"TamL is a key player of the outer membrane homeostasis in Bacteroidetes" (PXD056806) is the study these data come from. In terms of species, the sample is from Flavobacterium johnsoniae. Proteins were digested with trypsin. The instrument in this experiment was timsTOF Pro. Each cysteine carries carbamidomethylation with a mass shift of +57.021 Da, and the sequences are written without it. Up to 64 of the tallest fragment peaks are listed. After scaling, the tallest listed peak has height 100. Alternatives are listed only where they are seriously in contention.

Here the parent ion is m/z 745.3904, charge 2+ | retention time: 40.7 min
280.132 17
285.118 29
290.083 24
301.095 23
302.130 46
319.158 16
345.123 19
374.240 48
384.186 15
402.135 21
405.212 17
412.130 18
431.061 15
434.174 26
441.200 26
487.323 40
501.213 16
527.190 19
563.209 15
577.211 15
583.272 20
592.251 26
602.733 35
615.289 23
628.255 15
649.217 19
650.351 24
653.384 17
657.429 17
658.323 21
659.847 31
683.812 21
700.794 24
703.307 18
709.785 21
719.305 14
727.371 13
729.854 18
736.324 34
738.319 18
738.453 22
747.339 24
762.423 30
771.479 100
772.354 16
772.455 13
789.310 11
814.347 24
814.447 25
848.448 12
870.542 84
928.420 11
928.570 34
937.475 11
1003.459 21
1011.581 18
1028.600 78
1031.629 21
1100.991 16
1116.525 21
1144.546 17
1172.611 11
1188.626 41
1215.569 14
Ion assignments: 302.130 = b3, 374.240 = y3, 487.323 = y4, 563.209 = b5, 650.351 = y12-H2O^2+, 657.429 = y6, 719.305 = b7, 771.479 = y7, 870.542 = y8, 1003.459 = b10, 1011.581 = y10-NH3, 1028.600 = y10, 1116.525 = b11, 1188.626 = y11
Proposed peptides:
* TAECTGVNGIIVQK 0.99
Mods: only the fixed ones | Elemental formula: C62H108N18O22S | Calculated mass: 1488.7606 Da | Mass error: +3.8 ppm | Explained intensity: 36% | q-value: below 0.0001 | Precursor neutral mass: 1488.766 Da